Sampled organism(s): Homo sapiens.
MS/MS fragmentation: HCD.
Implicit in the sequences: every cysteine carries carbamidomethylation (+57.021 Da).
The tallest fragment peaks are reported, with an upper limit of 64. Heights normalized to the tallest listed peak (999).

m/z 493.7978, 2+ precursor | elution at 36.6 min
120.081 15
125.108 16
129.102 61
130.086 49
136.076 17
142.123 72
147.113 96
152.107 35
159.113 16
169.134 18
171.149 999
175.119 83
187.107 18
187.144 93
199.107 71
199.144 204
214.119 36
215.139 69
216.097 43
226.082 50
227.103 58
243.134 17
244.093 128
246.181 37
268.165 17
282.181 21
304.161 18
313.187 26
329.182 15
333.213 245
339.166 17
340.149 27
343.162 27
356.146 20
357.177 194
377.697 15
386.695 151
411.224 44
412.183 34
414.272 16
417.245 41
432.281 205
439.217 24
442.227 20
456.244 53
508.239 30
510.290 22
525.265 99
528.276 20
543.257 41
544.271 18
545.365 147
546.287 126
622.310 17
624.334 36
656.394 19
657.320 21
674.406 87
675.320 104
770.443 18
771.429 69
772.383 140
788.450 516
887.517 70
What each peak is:
y1 +K	147.113
y2 +V	246.181
y3 +S	333.213
y4 +V	432.281
y5 +I	545.365
y6 +E	674.406
y7 +N	788.450
y8 +V	887.517
b2 +VV	199.144
b3 +N	313.187
b4 +E	442.227
y1-H2O	129.102
y1-NH3	130.086
y4-H2O	414.272
y6-H2O	656.394
y7-H2O	770.443
y7-NH3	771.429
a2	171.149
int. VS-CO	159.113
int. VS	187.107
int. VN	214.119
int. EI-CO	215.139
int. NE-CO	216.097
int. NE-H2O	226.082
int. EI	243.134
int. NE	244.093
int. NEI-H2O	339.166
int. VNE	343.162
int. NEI	357.177
int. VNEI	456.244
Candidates: {"VVNEIVSVK": "99%"}
Theoretical neutral mass: 985.5808 Da; Precursor mass error: +0.3 ppm; Share of listed intensity explained: 69%; Protein match: Ligand-gated cation channel ZACN (ZACN, Q401N2); Location: 191-199; Neutral mass: 985.581 Da